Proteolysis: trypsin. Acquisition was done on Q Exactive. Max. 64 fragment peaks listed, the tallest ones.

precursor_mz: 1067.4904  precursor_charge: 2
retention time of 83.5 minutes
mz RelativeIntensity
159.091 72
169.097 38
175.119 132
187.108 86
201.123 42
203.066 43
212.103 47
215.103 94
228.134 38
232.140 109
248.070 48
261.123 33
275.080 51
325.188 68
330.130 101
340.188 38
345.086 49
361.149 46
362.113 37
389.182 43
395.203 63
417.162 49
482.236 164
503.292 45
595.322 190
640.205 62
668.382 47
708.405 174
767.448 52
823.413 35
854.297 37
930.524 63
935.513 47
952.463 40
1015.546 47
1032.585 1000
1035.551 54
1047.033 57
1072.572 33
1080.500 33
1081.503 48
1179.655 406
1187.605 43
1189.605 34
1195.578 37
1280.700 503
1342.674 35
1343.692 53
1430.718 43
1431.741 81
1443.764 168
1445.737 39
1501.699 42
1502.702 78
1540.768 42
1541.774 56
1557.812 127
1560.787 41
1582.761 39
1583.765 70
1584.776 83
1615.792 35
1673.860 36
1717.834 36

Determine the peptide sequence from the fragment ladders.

Converting the precursor at m/z 1067.4904 (2+) to neutral mass gives 2132.966 Da.

With water plus a proton (19.018) as the starting point, the y ladder from the C-terminus reads:
y1 175.119: +156.101 = R
y3 395.203: +220.084 = possibly G + Y (order not shown)
y4 482.236: +87.033 = S
y5 595.322: +113.086 = L/I
y6 708.405: +113.083 = L/I
y 1032.585: +324.180 = a gap, left open
y 1179.655: +147.070 = F
y 1280.700: +101.045 = T
y 1443.764: +163.064 = Y
y 1557.812: +114.048 = N
y 1717.834: +160.022 = C(+57.02)
Subtracting the last y ion from MH+: 416.14 = a gap, left open

The b series is read from the N-terminus and starts from a proton (1.007):
b2 215.103: +214.096 = possibly D + V (order not shown)
b3 330.130: +115.027 = D
b4 417.162: +87.032 = S
b 854.297: +437.135 = a gap, left open

So far the sequence reads {214.096}DSC[Carbamidomethyl]NYTF{324.180}LLS{220.084}R, with masses in place of the unread parts. Leu and Ile weigh the same, so both are written L.

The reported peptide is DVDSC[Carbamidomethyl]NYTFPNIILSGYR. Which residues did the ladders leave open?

214.096 = DV (calculated 214.095)
324.180 = PNI (calculated 324.180)
220.084 = GY (calculated 220.085)
Total: 2132.984 Da calculated, 2132.966 Da from the precursor.

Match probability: 0.90
Assignments:
- 1032.585: y9
- 1280.700: y11
- 1179.655: y10
- 595.322: y5
- 708.405: y6
- 1443.764: y12
- 482.236: y4
- 175.119: y1
- 1557.812: y13
- 330.130: b3
- 215.103: b2
- 187.108: a2
- 325.188: internal PNI
- 395.203: y3
- 1541.774: y13-NH3 isotope
- 275.080: internal C[Carbamidomethyl]N
- 417.162: b4
- 248.070: internal SC[Carbamidomethyl]
- 212.103: internal PN
- 203.066: internal DS
- 1540.768: y13-NH3
- 201.123: internal LS
- 228.134: internal NI
- 854.297: b7
- 362.113: internal SC[Carbamidomethyl]N
- 1717.834: y14